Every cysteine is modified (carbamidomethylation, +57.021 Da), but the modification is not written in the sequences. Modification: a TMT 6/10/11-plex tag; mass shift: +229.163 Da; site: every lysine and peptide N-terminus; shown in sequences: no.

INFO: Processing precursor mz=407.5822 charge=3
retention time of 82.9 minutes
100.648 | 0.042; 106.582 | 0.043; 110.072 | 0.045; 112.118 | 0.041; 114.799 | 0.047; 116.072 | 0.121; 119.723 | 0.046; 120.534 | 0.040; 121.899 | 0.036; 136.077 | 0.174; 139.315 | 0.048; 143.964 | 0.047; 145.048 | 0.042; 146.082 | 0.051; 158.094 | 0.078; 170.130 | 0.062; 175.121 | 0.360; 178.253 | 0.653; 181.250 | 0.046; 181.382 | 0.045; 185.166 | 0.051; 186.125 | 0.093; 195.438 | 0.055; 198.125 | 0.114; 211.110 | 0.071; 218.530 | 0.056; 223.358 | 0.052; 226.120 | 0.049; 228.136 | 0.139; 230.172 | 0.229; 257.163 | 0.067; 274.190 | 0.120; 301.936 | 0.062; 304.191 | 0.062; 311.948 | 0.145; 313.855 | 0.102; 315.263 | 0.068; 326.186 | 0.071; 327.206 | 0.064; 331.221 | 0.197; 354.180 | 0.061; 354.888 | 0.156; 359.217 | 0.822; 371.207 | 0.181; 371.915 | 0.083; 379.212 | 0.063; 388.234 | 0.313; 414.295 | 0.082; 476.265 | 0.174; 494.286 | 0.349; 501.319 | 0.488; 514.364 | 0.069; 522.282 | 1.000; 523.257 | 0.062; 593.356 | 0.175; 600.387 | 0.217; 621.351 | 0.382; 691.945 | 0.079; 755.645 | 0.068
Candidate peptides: {"EYVVLNVR": "99%"}
Chemical formula: C53[13C]4H94N13[15N]O15
Monoisotopic mass: 1219.7128 Da
Mass error: +9.8 ppm
Backbone bonds with an ion: 7 of 7
Source protein: Large ribosomal subunit protein uL15 (rplO, B8G1Y5)
Location: 73-80
Observed mass: 1219.725 Da
Residues whose order the peaks leave open: none
Peak identities:
100.648 | 0.042 = ?; 106.582 | 0.043 = ?; 110.072 | 0.045 = ?; 112.118 | 0.041 = ?; 114.799 | 0.047 = ?; 116.072 | 0.121 = ?; 119.723 | 0.046 = ?; 120.534 | 0.040 = ?; 121.899 | 0.036 = ?; 136.077 | 0.174 = imm Y; 139.315 | 0.048 = ?; 143.964 | 0.047 = ?; 145.048 | 0.042 = ?; 146.082 | 0.051 = ?; 158.094 | 0.078 = y1-NH3; 170.130 | 0.062 = ?; 175.121 | 0.360 = y1; 178.253 | 0.653 = ?; 181.250 | 0.046 = ?; 181.382 | 0.045 = ?; 185.166 | 0.051 = ?; 186.125 | 0.093 = ?; 195.438 | 0.055 = ?; 198.125 | 0.114 = ?; 211.110 | 0.071 = ?; 218.530 | 0.056 = ?; 223.358 | 0.052 = ?; 226.120 | 0.049 = ?; 228.136 | 0.139 = LN internal; 230.172 | 0.229 = whole tag; 257.163 | 0.067 = y2-NH3; 274.190 | 0.120 = y2; 301.936 | 0.062 = ?; 304.191 | 0.062 = ?; 311.948 | 0.145 = ?; 313.855 | 0.102 = ?; 315.263 | 0.068 = ?; 326.186 | 0.071 = ?; 327.206 | 0.064 = VLN internal; 331.221 | 0.197 = a1; 354.180 | 0.061 = ?; 354.888 | 0.156 = ?; 359.217 | 0.822 = b1; 371.207 | 0.181 = y3-NH3; 371.915 | 0.083 = ?; 379.212 | 0.063 = ?; 388.234 | 0.313 = y3; 414.295 | 0.082 = ?; 476.265 | 0.174 = ?; 494.286 | 0.349 = a2; 501.319 | 0.488 = y4; 514.364 | 0.069 = ?; 522.282 | 1.000 = b2; 523.257 | 0.062 = ?; 593.356 | 0.175 = a3; 600.387 | 0.217 = y5; 621.351 | 0.382 = b3; 691.945 | 0.079 = ?; 755.645 | 0.068 = ?

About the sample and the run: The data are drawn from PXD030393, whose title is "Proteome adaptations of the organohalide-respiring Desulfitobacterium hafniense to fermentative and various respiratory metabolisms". The material is from Desulfitobacterium hafniense DCB-2. Experimental condition: strain: DCB-2; material: cells; extract: OFF-Gel peptide fraction; fraction: 08. Peptides were produced with trypsin as the protease. Acquired on Orbitrap Fusion Lumos with HCD.